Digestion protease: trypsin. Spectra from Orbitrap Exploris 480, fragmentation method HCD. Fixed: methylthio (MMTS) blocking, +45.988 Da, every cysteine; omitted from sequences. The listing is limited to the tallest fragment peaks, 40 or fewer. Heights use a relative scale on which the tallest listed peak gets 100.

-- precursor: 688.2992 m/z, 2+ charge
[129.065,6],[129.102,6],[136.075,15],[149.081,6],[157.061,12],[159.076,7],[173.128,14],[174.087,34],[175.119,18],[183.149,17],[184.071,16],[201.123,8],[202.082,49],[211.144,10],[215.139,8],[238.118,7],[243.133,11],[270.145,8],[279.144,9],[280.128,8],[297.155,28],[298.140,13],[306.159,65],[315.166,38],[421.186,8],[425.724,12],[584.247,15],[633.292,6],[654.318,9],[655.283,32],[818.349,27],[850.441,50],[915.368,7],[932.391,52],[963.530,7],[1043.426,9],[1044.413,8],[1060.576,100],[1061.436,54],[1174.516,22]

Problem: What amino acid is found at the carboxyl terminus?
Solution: Arginine [R].

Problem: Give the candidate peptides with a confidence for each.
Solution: NSLENFAYDM[+15.9949]R
ID confidence: very high

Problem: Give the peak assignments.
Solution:
136.075 → imm(Y)
173.128 → int. SL-CO
174.087 → a2
175.119 → y1
184.071 → b2-H2O
201.123 → int. SL
202.082 → b2
215.139 → int. LE-CO
243.133 → int. LE
297.155 → b3-H2O
298.140 → b3-NH3
315.166 → b3
818.349 → y6
915.368 → y7-NH3
932.391 → y7
1043.426 → y8-H2O
1044.413 → y8-NH3
1061.436 → y8
1174.516 → y9
Further peaks fit a co-eluting peptide: NSLPLPVYQSTR (2+), giving y5 654.318, y7 850.441, y8 963.530, y9 1060.576